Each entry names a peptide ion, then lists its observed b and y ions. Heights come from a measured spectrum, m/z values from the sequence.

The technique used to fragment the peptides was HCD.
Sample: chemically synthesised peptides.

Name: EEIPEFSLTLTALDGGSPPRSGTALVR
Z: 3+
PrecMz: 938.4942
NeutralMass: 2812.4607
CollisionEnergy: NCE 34
mz: [175.1190,259.0925,627.8493,685.3628,741.9048,777.4233,827.9472,884.4892,935.0131,991.5551,1035.0712,1108.6053,1173.1266,1221.6530,1254.6913]
intensity: [23,45,100,30,12,10,38,24,41,14,22,19,8,45,9]
annotation: ["y1","b2","y13 2+","y14 2+","y15 2+","y16 2+","y17 2+","y18 2+","y19 2+","y20 2+","y21 2+","y22 2+","y23 2+","y24 2+","y13"]

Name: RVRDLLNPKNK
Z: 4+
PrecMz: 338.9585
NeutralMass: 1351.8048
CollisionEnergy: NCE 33
mz: [131.0815,147.1128,206.6426,243.6554,256.1768,261.1557,264.1561,320.6981,357.2189,377.2401,389.2507,402.9070,434.2616,482.7880,486.3035,527.3049,546.8354,600.3464,640.3889,753.4730]
intensity: [1,8,4,5,1,15,100,23,1,15,6,1,26,1,11,1,2,1,1,1]
annotation: ["y2 2+","y1","b3 2+","y4 2+","b2","y2","b4 2+","b5 2+","y6 2+","b6 2+","y3","b10 3+","b7 2+","b8 2+","y4","b4","b9 2+","y5","b5","b6"]

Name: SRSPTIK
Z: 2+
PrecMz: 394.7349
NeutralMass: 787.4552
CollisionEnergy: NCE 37
mz: [147.1128,244.1404,260.1969,265.1401,331.1725,529.2729,545.3293,642.3569]
intensity: [64,24,11,1,38,100,2,8]
annotation: ["y1","b2","y2","b5 2+","b3","b5","y5","b6"]

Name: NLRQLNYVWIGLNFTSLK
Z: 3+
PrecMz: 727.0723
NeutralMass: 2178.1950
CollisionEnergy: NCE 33
mz: [147.1128,228.1343,260.1969,298.1761,347.2289,370.2141,448.2766,451.7458,496.7924,501.2800,594.3196,625.3780,679.3724,709.3879,739.4210,822.4720,879.4935,902.4843,992.5775,1001.5527,1178.6569,1187.6320,1357.7375]
intensity: [47,16,24,6,15,11,11,20,9,5,25,10,6,34,40,19,100,48,36,69,32,23,6]
annotation: ["y1","b2","y2","y5 2+","y3","b6 2+","y4","b7 2+","y9 2+","b8 2+","b9 2+","b5","b11 2+","y6","b6","y7","y8","b7","y9","b8","y10","b9","b11"]

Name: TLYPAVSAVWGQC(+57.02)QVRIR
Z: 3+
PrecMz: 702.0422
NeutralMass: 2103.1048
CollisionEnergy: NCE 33
mz: [159.0899,175.1190,215.1390,288.2030,508.7745,601.8142,651.3484,686.8669,730.3830,779.9172,815.4357,863.9621,945.4938,959.5203,1202.6211]
intensity: [10,19,47,3,3,7,7,7,29,30,28,100,29,2,2]
annotation: ["W immonium","y1","b2","y2","y8 2+","y9 2+","y10 2+","y11 2+","y12 2+","y13 2+","y14 2+","y15 2+","y16 2+","y7","y9"]

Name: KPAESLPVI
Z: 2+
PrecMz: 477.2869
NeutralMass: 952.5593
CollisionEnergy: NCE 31
mz: [132.1019,226.1550,231.1703,328.2231,362.2054,513.2667,626.3508,723.4036,822.4720]
intensity: [25,2,4,12,4,4,100,4,27]
annotation: ["y1","b2","y2","y3","b7 2+","b5","b6","b7","b8"]

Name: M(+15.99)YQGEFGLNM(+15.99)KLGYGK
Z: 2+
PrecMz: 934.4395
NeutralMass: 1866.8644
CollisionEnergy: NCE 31
mz: [147.1128,204.1343,311.1060,367.1976,424.2191,439.1646,496.1860,537.3031,622.3288,625.2286,665.3981,715.3608,779.3901,812.4335,860.9218,926.4764,1039.5604,1096.5819,1243.6504,1372.6930,1429.7144]
intensity: [15,69,67,31,100,78,13,52,5,20,30,7,16,7,6,41,12,51,44,6,38]
annotation: ["y1","y2","b2","y3","y4","b3","b4","y5","y11 2+","b5","y6","y13 2+","y14 2+","y7","y15 2+","y8","y9","y10","y11","y12","y13"]